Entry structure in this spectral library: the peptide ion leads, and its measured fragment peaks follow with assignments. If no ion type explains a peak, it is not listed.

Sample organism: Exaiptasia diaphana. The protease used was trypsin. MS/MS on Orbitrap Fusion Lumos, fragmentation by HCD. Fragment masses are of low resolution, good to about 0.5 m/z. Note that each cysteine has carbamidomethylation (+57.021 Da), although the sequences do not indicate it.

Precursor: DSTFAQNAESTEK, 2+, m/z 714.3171
120.2 <470> <imm(F)> / 129.2 <702> <y1-H2O> / 147.1 <337> <y1> / 175.2 <716> <a2> / 185.1 <194> <b2-H2O>
203.2 <233> <b2> / 276.1 <161> <y2 or a3> / 286.2 <943> <b3-H2O> / 304.2 <185> <b3> / 377.3 <217> <y3>
433.2 <200> <b4-H2O> / 464.3 <401> <y4> / 593.4 <386> <y5> / 650.4 <147> <b6> / 664.4 <320> <y6>
665.3 <173> <y6 iso1> / 778.5 <557> <y7> / 779.4 <265> <y7 iso1> / 888.4 <170> <y8-H2O> / 889.5 <520> <y8-NH3>
890.4 <234> <y8-NH3 iso1> / 906.5 <491> <y8> / 907.5 <325> <y8 iso1> / 977.6 <1000> <y9> / 978.5 <668> <y9 iso1>
1124.6 <387> <y10> / 1125.6 <240> <y10 iso1>
Est. probability: 0.99

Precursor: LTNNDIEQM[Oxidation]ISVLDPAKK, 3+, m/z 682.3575
129.1 <1000> <y1-H2O> / 147.1 <522> <y1> / 187.2 <492> <a2> / 215.2 <437> <b2> / 311.2 <278> <b3-H2O>
443.4 <731> <y4> / 558.3 <400> <b5 or y5> / 654.4 <280> <b6-NH3 or y6-NH3> / 671.5 <496> <y6> / 744.3 <313> <b13++ or y13++>
770.5 <405> <y7> / 802.3 <273> <y14++ or b14++> / 841.5 <280> <b15-H2O++> / 857.5 <862> <y8> / 858.6 <524> <y8 iso1>
928.5 <319> <b8> / 970.6 <322> <y9>
Est. probability: 0.99

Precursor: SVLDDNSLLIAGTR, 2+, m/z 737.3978
157.1 <314> <y1-H2O> / 159.1 <915> <a2> / 169.2 <234> <b2-H2O> / 175.1 <442> <y1> / 187.1 <1000> <b2>
282.2 <209> <b3-H2O> / 333.3 <261> <y3> / 404.3 <602> <y4> / 517.4 <461> <y5> / 630.4 <532> <y6>
631.5 <287> <y6 iso1> / 644.4 <714> <b6> / 645.3 <303> <b6 iso1> / 743.6 <335> <y7> / 830.5 <479> <y8>
831.5 <246> <y8 iso1> / 844.5 <445> <b8> / 944.6 <360> <y9> / 1059.6 <372> <y10> / 1174.7 <659> <y11>
1175.6 <302> <y11 iso1> / 1287.7 <386> <y12>
Est. probability: 0.99